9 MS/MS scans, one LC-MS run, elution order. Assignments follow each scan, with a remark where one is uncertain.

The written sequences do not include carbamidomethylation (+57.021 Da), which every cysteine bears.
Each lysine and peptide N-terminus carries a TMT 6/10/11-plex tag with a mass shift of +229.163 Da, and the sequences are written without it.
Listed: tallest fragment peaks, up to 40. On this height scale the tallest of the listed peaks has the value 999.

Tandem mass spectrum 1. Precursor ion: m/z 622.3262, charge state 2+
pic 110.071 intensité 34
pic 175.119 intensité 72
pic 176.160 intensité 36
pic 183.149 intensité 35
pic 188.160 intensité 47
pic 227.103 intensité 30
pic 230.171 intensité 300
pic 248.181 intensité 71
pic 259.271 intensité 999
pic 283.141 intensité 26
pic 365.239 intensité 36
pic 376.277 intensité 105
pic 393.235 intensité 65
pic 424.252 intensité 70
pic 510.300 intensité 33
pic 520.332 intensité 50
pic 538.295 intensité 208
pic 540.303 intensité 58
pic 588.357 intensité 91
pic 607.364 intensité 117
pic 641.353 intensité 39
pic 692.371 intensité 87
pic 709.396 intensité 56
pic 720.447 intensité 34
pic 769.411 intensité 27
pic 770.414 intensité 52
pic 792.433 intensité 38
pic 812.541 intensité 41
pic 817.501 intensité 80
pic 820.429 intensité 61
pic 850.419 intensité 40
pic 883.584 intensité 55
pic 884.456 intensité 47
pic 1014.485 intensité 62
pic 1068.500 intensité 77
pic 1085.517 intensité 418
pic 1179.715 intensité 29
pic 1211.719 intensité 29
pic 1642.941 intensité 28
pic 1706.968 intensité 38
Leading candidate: YFTQNANR as its M+1 isotope
How sure: moderate, 65%
Runners-up: none of these (very weak, 35%)
Peak assignments:
y1+	175.119
y7+	850.419
b1+	393.235
b2+	540.303
b3+	641.353
b4+	769.411
a1+	365.239
cleaved tag	230.171
b4+ 13C	770.414

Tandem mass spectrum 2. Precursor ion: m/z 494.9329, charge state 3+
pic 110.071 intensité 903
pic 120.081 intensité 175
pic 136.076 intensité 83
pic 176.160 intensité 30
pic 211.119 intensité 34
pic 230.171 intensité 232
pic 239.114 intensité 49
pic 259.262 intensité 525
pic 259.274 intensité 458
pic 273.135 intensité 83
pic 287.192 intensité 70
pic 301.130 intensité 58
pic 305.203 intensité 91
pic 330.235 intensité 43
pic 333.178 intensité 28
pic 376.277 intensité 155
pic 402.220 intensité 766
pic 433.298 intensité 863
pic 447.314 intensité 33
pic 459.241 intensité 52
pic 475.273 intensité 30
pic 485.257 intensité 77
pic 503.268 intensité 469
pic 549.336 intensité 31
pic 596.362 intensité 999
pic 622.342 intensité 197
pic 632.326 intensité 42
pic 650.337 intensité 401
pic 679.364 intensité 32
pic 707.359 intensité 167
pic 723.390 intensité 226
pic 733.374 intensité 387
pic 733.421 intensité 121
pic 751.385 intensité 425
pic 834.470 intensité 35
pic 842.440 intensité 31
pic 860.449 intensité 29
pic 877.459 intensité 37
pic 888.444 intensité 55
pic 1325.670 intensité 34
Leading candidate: not identified

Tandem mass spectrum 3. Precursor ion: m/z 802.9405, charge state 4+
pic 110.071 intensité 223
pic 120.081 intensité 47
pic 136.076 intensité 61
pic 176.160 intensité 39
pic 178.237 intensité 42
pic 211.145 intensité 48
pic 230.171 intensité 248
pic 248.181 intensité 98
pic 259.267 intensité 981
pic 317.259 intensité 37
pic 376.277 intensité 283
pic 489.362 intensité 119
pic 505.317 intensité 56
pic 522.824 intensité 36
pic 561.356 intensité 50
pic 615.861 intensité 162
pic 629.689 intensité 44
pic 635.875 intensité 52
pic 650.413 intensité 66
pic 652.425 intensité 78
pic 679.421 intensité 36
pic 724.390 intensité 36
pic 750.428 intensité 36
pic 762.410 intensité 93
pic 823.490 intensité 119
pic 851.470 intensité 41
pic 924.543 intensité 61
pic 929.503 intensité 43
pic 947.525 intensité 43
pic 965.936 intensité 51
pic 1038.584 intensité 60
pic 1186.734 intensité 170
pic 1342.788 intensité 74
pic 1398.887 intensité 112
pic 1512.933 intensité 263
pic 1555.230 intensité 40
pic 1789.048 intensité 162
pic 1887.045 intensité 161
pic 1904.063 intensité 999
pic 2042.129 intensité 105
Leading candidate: RTNKVEIVNFEDHENTGNYLK as its M+1 isotope
How sure: very strong, 98%
Runners-up: none close
Mods: only the fixed ones | Share of listed intensity explained: 59% | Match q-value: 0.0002 | Source protein: Uncharacterized zinc-type alcohol dehydrogenase-like protein AdhB (adhB, O06012)
Peak assignments:
y1+	376.277
y2+	489.362
y3+	652.425
y5+	823.490
y6+	924.543
y7+	1038.584
b6+	1186.734
b7++	650.413
b8+	1398.887
b9+	1512.933
b11+	1789.048
b12+	1904.063
b12-NH3+	1887.045
imm. H	110.071
imm. F	120.081
imm. Y	136.076
cleaved tag	230.171

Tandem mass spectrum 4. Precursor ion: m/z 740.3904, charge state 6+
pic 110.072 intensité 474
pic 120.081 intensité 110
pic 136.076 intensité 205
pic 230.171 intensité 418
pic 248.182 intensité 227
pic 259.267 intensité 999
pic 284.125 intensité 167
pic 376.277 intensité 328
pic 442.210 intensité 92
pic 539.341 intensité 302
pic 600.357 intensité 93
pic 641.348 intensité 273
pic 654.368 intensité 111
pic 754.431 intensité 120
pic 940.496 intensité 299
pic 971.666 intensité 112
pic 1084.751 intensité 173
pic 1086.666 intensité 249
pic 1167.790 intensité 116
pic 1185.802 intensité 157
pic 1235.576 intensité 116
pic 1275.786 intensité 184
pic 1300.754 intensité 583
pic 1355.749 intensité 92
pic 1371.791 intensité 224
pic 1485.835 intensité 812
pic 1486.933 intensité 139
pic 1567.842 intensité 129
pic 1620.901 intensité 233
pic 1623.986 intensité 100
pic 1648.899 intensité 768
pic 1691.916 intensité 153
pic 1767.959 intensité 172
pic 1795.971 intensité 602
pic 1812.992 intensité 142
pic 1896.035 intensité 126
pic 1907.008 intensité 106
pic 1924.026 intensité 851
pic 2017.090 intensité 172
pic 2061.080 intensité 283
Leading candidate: ALADKEVDANYFQHIPYLEQEM[+15.9949]KENTDYK as its M+2 isotope
How sure: strong, 85%
Runners-up: none of these (very weak, 15%)
Mods: oxidation on M22 | Share of listed intensity explained: 64% | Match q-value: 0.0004 | Source protein: Methionine-binding lipoprotein MetQ (metQ, O32167)
Peak assignments:
y1+	376.277
y2+	539.341
y3+	654.368
y7+	1355.749
b4+	600.357
b6+	1086.666
b8+	1300.754
b9+	1371.791
b10+	1485.835
b11+	1648.899
b12+	1795.971
b13+	1924.026
b14+	2061.080
y9-CH4SO+	1567.842
b13-NH3+	1907.008
a11+	1620.901
a13+	1896.035
imm. H	110.072
imm. F	120.081
imm. Y	136.076
cleaved tag	230.171

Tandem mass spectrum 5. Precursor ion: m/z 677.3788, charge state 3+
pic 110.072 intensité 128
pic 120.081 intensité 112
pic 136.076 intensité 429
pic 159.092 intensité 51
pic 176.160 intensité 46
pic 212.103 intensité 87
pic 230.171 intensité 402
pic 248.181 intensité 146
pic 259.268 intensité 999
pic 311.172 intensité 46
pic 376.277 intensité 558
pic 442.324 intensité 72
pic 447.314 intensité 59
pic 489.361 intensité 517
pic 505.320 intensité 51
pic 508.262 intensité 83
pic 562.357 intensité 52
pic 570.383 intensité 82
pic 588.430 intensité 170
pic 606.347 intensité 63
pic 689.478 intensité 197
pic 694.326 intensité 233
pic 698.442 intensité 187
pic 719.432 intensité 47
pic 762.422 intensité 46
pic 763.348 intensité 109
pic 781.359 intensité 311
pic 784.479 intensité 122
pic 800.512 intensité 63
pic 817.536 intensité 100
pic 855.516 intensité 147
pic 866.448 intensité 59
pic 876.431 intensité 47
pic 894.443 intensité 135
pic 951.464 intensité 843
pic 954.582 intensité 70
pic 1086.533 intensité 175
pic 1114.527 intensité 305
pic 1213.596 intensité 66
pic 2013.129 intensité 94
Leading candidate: YN[+0.9840]ADSLGYVQTVLK
How sure: very strong, 98%
Runners-up: none close
Mods: deamidation on N2 | Mass error: +0.4 ppm | Share of listed intensity explained: 64% | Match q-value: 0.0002 | Source protein: Uncharacterized protein YybI (yybI, P37495)
Peak assignments:
y1+	376.277
y2+	489.361
y3+	588.430
y4+	689.478
y5+	817.536
b2+	508.262
b4+	694.326
b5+	781.359
b6+	894.443
b7+	951.464
b8+	1114.527
b9+	1213.596
y5-NH3+	800.512
b5-H2O+	763.348
b6-H2O+	876.431
a6+	866.448
a8+	1086.533
imm. Y	136.076
cleaved tag	230.171

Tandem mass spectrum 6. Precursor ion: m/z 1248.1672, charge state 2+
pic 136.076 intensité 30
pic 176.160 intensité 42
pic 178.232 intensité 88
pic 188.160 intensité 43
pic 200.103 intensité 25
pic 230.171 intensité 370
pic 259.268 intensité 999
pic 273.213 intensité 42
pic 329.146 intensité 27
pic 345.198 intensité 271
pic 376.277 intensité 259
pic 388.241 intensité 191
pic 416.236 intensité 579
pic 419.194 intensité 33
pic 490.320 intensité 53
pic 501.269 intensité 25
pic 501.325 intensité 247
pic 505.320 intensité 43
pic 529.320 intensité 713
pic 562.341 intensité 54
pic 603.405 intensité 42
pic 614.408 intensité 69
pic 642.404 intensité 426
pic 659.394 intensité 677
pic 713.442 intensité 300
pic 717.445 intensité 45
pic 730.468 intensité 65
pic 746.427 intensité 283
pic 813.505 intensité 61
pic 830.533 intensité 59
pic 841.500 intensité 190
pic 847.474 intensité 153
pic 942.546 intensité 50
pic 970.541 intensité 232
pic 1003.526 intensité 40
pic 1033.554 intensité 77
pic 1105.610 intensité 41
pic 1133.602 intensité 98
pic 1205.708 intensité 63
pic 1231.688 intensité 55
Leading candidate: DAIIAQEYLTNWTSPGEK as its M+1 isotope
How sure: very strong, 98%
Runners-up: none close
Mods: only the fixed ones | Share of listed intensity explained: 76% | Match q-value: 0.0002 | Source protein: Uncharacterized FAD-linked oxidoreductase YgaK (ygaK, Q796Y5)
Peak assignments:
y1+	376.277
y2+	505.320
y3+	562.341
y4+	659.394
y5+	746.427
y6+	847.474
y7+	1033.554
b1+	345.198
b2+	416.236
b3+	529.320
b4+	642.404
b5+	713.442
b6+	841.500
b7+	970.541
b8+	1133.602
a2+	388.241
a3+	501.325
a4+	614.408
a6+	813.505
a7+	942.546
a8+	1105.610
int AQ	200.103
int AQE	329.146
imm. Y	136.076
cleaved tag	230.171

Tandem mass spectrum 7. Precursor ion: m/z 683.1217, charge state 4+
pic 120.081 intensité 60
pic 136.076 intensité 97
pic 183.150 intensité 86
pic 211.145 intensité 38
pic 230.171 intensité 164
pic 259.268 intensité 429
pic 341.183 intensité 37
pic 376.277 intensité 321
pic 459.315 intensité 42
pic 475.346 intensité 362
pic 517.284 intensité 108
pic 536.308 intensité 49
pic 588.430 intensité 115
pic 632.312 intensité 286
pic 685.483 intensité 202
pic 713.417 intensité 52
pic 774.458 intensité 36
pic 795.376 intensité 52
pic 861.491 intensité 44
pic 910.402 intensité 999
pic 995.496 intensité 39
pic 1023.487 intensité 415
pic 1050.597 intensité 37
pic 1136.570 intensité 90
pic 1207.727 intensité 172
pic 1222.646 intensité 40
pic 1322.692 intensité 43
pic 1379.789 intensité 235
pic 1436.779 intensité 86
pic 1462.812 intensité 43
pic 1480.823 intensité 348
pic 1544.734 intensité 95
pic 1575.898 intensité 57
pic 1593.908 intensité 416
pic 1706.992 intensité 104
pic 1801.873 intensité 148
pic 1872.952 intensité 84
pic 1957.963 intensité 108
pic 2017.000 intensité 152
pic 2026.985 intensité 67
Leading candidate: TADDYDLILTGDLSGVGSPIVK, carrying a sodium ion in place of a proton (+21.982 Da) at an undetermined site
How sure: strong, 90%
Runners-up: none close
Source protein: Stage V sporulation protein AD (spoVAD, P40869)
Peak assignments:
y1+	376.277
y2+	475.346
y3+	588.430
y4+	685.483
y13+	1480.823
y14+	1593.908
y15+	1706.992
b3+	517.284
b4+	632.312
b5+	795.376
b6+	910.402
b7+	1023.487
b8+	1136.570
b12+	1544.734
b15+	1801.873
b17+	1957.963
y13-H2O+	1462.812
y14-H2O+	1575.898
b18-H2O+	2026.985
a7+	995.496
int PI-CO	183.150
int PI	211.145
int VGSP	341.183
imm. Y	136.076
cleaved tag	230.171

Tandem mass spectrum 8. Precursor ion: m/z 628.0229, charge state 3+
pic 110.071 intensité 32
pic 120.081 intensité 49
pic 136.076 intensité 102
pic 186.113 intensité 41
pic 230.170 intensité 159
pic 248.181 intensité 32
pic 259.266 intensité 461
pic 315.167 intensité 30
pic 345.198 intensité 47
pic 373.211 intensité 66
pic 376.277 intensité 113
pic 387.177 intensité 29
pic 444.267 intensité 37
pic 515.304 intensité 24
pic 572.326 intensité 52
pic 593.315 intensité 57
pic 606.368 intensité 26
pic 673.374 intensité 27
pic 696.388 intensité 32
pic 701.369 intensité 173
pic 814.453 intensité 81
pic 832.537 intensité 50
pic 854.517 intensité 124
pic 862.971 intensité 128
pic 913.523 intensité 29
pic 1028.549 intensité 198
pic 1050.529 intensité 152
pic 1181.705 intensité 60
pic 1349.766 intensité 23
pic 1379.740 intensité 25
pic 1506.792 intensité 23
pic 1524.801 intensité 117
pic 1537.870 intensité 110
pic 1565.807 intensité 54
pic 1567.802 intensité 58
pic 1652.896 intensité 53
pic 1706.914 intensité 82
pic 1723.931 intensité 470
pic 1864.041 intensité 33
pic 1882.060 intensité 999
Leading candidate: DVQELVDLLTEK and a sodium ion in place of a proton (+21.982 Da), position not fixed by the fragments
How sure: strong, 90%
Runners-up: none close
Source protein: Manganese-binding lipoprotein MntA (mntA, O34385)
Peak assignments:
y1+	376.277
y3+	606.368
y5+	832.537
y8+	1181.705
y11+	1537.870
b1+	345.198
b2+	444.267
b3+	572.326
b4+	701.369
b5+	814.453
b6+	913.523
b7+	1050.529
b11+	1506.792
a4+	673.374
p+	1882.060
cleaved tag	230.170

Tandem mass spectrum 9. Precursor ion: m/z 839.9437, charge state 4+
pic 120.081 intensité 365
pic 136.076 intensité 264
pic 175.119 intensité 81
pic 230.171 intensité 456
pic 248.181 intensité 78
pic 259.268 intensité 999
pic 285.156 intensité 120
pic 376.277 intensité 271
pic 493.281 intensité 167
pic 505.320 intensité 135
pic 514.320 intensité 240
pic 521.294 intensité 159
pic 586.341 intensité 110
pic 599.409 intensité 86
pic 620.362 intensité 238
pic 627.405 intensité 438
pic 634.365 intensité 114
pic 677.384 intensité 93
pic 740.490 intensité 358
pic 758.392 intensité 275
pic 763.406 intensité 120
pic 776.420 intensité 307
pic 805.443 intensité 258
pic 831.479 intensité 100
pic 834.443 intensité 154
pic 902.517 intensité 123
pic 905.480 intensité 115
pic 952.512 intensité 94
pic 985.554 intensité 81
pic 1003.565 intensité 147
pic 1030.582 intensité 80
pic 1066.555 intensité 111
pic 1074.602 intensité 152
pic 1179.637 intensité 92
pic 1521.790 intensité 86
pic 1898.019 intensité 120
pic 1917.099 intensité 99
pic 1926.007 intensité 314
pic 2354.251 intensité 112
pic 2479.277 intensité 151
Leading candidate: GYAVGQFNLNN[+0.9840]LEFTQAILQAAEEEK
How sure: very weak, 35%
Runners-up: GYAVGQFNLN[+0.9840]NLEFTQAILQAAEEEK (very weak, 35%); GYAVGQFNLNNLEFTQAILQAAEEEK as its M+1 isotope (very weak, 15%); none of these (very weak, 15%)
The extra dalton could be deamidation or an isotope peak.
Source protein: Probable fructose-bisphosphate aldolase (fbaA, P13243)
Peak assignments (first sequence):
y1+	376.277
y2+	505.320
y3+	634.365
y4+	763.406
y5+	834.443
y6+	905.480
b3+	521.294
b4+	620.362
b5+	677.384
b6+	805.443
b7+	952.512
b8+	1066.555
b9+	1179.637
b12+	1521.790
int VGQ	285.156
imm. F	120.081
imm. Y	136.076
cleaved tag	230.171

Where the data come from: Taxon: Bacillus subtilis PY79. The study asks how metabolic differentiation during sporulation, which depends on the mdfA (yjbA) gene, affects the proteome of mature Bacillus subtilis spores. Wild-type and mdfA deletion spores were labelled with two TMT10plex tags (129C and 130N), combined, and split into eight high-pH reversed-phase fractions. The sample: strain: PY79; material: mature spores; extract: high pH reversed-phase peptide fraction; fraction: 4. Peptides were produced with trypsin as the protease. The mass spectrometer was Orbitrap Fusion.